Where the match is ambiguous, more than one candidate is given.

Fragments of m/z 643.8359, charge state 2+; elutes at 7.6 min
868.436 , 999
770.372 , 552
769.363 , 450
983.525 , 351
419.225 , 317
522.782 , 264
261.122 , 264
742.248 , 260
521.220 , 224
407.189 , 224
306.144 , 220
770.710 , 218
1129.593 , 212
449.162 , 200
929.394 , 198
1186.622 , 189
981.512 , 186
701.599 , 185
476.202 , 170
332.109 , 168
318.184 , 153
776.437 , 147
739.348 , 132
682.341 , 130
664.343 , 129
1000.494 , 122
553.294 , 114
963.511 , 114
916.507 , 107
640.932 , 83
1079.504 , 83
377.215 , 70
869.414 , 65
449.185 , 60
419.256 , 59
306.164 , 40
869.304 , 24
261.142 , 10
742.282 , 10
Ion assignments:
* 553.294 = y4
* 682.341 = y5 +E
* 769.363 = y6 +S
* 868.436 = y7 +V
* 981.512 = y8 +L
* 306.144 = b3 +TGF
* 419.225 = b4 +L
* 664.343 = y5-H2O
* 963.511 = y8-H2O
* 332.109 = internal SED
* 407.189 = internal DYK
Sequence: TGFLVSEDYKK - 0.99
Molecular formula: C59H91N13O19; Calculated mass: 1285.6554 Da; Error: +1.4 ppm; Explained intensity: 41%; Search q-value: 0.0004; Protein match: Beta-gamma crystallin domain containing 3 (Crybg3, A0A338P6N4); Location: 1424-1434; Protein's organism: Mus musculus; Order not shown by the fragments: T1-F3, D8-K11

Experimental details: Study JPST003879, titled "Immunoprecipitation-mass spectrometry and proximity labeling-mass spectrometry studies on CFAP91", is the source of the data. The sample under study is from Mus musculus. Recorded for this sample: method: nanoLC-MS/MS, timsTOF Pro. The proteins underwent trypsin digestion.